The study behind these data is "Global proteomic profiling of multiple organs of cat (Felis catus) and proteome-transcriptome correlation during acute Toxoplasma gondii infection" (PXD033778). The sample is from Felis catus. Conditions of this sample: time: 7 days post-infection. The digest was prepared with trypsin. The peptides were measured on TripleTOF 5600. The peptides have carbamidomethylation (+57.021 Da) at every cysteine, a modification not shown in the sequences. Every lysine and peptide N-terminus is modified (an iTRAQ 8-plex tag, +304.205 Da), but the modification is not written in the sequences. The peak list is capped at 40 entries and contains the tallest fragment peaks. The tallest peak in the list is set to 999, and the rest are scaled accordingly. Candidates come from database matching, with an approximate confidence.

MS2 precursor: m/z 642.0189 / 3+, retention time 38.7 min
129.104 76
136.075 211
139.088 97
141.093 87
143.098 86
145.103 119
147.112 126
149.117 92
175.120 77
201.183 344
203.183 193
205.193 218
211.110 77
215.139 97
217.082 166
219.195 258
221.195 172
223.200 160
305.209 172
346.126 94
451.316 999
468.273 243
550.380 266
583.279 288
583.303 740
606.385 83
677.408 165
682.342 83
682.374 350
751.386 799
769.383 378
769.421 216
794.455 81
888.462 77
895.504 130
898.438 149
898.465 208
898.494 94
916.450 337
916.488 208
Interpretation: YDVSFITDEVK
Probability: 99%
Other possibilities: none found
Molecular formula: C74[13C]14H138N18[15N]2O27 | Calculated mass: 1923.0451 Da | Precursor mass error: -5.3 ppm | Explained intensity: 52% | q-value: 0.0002 | From protein: Microsomal triglyceride transfer protein large subunit (MTTP, A0ABI7ZNJ9) | Organism: Felis catus | Observed mass: 1923.035 Da | Order not shown by the fragments: S4-F5, D8-E9
Interpreted peaks:
129.104 76 none
136.075 211 Imm-Y
139.088 97 none
141.093 87 none
143.098 86 none
145.103 119 none
147.112 126 none
149.117 92 none
175.120 77 none
201.183 344 none
203.183 193 none
205.193 218 none
211.110 77 none
215.139 97 int. IT
217.082 166 int. TD
219.195 258 none
221.195 172 none
223.200 160 none
305.209 172 none
346.126 94 int. TDE
451.316 999 y1+
468.273 243 b1+
550.380 266 y2+
583.279 288 none
583.303 740 b2+
606.385 83 none
677.408 165 none
682.342 83 none
682.374 350 b3+
751.386 799 b4-H2O+
769.383 378 none
769.421 216 none
794.455 81 y4+
888.462 77 none
895.504 130 y5+
898.438 149 none
898.465 208 b5-H2O+
898.494 94 none
916.450 337 none
916.488 208 b5+